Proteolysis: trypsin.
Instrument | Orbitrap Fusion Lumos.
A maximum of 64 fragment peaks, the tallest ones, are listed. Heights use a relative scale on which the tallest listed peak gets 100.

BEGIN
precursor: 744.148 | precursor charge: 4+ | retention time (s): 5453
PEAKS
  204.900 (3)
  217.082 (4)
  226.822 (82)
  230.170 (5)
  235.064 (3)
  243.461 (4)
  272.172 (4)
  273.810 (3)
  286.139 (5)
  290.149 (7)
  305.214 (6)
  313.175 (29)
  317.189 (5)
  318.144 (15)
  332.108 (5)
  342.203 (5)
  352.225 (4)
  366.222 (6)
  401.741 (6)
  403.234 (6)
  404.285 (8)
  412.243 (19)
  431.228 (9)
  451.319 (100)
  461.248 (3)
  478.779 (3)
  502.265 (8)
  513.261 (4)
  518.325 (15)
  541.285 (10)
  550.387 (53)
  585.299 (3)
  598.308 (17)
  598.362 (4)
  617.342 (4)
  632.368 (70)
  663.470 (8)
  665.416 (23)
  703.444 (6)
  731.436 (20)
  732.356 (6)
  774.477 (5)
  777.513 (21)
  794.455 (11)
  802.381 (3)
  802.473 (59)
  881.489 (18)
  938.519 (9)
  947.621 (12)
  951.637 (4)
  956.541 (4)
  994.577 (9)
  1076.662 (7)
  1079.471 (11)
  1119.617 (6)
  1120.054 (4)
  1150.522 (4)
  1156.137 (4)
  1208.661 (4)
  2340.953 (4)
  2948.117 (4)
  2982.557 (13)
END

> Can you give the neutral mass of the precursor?
With 1.00728 as the proton mass, (m/z − 1.00728) × 4 = 2972.563 Da.

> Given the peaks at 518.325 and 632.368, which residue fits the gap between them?
The residue mass of asparagine (N) is 114.043, which matches the gap of 114.043.

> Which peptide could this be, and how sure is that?
(+304.21)-VNNVAPGYIATEMTDVLSEDVK(+304.21), 0.99

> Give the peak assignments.
internal TD 217.082 | cleaved tag 305.214 | internal PGY 318.144 | internal SED 332.108 | b1 404.285 | internal PGYI 431.228 | y1 451.319 | internal PGYIA 502.265 | b2 518.325 | y2 550.387 | b3 632.368 | y3 665.416 | a4 703.444 | b4 731.436 | a5 774.477 | y4 794.455 | b5 802.473 | y5 881.489 | b7 956.541 | y6 994.577 | b8 1119.617 | y8 1208.661

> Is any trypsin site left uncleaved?
The peptide contains none.

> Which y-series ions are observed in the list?
y1, y2, y3, y4, y5, y6 and y8.